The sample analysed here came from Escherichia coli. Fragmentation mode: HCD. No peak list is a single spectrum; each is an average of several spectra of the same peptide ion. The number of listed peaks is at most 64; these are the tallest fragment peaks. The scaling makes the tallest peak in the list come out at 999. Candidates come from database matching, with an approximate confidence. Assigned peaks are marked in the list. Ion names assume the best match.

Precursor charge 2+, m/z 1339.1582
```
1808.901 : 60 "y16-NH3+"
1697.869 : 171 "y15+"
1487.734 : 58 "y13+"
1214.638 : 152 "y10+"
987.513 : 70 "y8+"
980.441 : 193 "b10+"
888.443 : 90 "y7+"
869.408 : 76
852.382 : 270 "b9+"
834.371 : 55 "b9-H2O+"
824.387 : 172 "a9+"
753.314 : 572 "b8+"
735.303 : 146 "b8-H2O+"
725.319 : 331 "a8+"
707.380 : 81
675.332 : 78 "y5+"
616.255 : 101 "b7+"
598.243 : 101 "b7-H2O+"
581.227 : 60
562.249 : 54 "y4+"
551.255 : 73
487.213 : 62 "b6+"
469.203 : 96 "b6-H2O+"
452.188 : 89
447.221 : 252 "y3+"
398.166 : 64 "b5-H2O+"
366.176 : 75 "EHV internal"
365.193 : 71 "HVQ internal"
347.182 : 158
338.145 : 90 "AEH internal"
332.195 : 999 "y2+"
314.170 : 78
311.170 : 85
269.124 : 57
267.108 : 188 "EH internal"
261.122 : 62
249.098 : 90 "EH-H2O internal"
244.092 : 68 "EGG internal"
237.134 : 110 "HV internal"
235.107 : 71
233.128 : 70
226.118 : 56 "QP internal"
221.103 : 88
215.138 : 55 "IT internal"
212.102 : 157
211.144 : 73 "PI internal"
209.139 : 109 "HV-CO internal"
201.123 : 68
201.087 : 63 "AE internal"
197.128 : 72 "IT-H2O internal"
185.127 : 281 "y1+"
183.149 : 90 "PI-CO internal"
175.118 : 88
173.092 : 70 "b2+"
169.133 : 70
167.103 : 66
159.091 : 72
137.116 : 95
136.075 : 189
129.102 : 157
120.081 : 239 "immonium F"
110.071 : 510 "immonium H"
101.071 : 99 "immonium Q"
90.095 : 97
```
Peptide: TAEGGAEHVQPITGDNIVNVLDDFR[Label:13C(6)15N(4)]
Probability: 99%
Elemental formula: C108[13C]6H179N29[15N]4O41
Share of listed intensity explained: 76%
Protein's organism: Escherichia coli
Order not fixed by the main ion series: T1-A2, E3-A6, P11-I12, T13-D15, N16-I17, N19-V20